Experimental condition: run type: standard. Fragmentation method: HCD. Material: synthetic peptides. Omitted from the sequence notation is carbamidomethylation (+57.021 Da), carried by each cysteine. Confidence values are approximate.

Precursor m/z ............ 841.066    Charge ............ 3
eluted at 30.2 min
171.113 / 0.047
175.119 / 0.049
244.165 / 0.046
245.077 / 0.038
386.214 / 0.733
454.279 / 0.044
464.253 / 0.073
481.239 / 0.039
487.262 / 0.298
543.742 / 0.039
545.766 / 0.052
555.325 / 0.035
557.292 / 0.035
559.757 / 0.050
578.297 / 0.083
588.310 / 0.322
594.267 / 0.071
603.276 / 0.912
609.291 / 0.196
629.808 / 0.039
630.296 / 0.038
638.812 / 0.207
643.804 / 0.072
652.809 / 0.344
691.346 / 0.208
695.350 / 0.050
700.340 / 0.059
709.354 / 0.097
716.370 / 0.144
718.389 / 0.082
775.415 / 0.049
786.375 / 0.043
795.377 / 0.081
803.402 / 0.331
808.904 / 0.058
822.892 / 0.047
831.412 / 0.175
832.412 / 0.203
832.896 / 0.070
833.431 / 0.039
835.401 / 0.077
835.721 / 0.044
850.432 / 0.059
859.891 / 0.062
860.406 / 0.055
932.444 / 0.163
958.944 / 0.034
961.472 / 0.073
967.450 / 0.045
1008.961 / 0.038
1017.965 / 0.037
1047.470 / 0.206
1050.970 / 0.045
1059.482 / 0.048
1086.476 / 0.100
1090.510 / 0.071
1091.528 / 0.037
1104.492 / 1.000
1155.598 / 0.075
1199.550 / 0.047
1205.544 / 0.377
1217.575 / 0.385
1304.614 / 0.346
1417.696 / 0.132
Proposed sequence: SPIRTYGGEEDVLGDESQTTPNR (high, 99%)
Modifications: none
Molecular formula: C104H165N31O42
Explained intensity: 79%
Neutral mass: 2520.176 Da
Marked peaks:
  1104.49 y10+
  603.28 b11++
  386.21 y3+
  1217.58 y11+
  1205.54 b11+
  1304.61 b12+
  652.81 b12++
  803.40 y7+
  588.31 y5+
  487.26 y4+
  1047.47 y9+
  609.29 y11++
  932.44 y8+
  716.37 y6+
  1417.70 b13+
  1086.48 y10-H2O+
  709.35 b13++
  718.39 b6+
  795.38 b15++
  961.47 b9+
  643.80 b12-H2O++
  1090.51 b10+
  594.27 b11-H2O++
  859.89 b16++
  700.34 b13-H2O++
  545.77 b10++
  775.42 b7+
  175.12 y1+
  1059.48 b20-H2O++
  171.11 internal-LG
  967.45 b18++
  454.28 b4+
  786.38 y7-NH3+
  481.24 b9++
  543.74 y10-H2O++
  245.08 internal-ED
  1008.96 b19-H2O++
  1017.97 b19++
  555.33 b5+